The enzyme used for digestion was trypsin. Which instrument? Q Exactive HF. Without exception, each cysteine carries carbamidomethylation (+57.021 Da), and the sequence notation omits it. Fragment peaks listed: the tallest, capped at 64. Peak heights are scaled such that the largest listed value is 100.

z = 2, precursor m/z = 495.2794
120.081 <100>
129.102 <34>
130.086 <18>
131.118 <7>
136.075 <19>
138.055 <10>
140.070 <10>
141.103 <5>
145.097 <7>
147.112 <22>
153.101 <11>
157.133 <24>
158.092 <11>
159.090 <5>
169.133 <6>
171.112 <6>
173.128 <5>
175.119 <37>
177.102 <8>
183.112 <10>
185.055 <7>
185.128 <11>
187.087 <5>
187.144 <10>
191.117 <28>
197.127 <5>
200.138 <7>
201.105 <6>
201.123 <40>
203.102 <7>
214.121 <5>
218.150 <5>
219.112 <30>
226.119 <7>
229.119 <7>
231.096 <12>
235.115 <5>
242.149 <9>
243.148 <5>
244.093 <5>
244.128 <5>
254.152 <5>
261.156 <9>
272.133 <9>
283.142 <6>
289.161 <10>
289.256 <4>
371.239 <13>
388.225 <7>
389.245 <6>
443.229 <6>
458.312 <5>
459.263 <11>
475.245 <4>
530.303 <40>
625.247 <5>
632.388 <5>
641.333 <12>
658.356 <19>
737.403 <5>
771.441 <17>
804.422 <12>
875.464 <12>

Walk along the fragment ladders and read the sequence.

At charge 2+, a precursor m/z of 495.2794 gives a neutral mass of 988.544 Da.

y ladder as read from the C-terminus, with water plus a proton (19.018) as the base:
y1 175.119: +156.101 = R
y2 289.161: +114.042 = N
y3 388.225: +99.064 = V
y4 459.263: +71.038 = A
y5 530.303: +71.040 = A
y6 658.356: +128.053 = Q
y7 771.441: +113.085 = L/I
From the last y ion up to MH+: 218.11 = a gap (could be A + F, in either order)

From these steps alone: <gap 218.11>LQAAVNR. L stands for leucine or isoleucine, which have the same mass.

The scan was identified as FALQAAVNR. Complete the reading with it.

The gap of 218.11 is FA, calculated 218.106.
Total: 988.545 Da calculated, 988.544 Da from the precursor.

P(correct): 99%
Fragment assignments: 120.08 imm. F; 157.13 internal AL-CO; 158.09 y1-NH3; 171.11 internal AV; 175.12 y1; 185.13 internal AL; 191.12 a2; 201.11 b2-H2O; 219.11 b2; 242.15 internal LQ; 272.13 y2-NH3; 289.16 y2; 388.23 y3; 443.23 b4-NH3; 459.26 y4; 530.30 y5; 641.33 y6-NH3; 658.36 y6; 771.44 y7